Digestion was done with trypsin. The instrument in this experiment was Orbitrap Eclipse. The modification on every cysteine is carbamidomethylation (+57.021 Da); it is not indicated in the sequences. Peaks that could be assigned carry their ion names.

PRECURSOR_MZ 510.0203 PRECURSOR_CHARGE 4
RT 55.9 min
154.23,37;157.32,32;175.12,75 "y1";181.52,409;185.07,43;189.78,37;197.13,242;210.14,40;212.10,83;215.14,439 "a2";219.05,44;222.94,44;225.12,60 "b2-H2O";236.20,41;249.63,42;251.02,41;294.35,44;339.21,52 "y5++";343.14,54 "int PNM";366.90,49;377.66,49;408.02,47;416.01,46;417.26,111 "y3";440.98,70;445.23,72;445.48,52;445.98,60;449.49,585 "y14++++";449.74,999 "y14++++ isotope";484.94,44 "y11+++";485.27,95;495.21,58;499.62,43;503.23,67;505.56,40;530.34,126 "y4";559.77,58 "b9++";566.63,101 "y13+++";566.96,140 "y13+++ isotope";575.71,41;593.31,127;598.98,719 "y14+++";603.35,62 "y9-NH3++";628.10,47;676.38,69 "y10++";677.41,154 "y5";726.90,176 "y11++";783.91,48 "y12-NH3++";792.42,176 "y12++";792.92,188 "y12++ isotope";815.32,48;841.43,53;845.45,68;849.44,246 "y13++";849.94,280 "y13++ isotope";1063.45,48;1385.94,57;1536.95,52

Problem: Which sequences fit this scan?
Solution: ELPNMTERFELFINKR - secure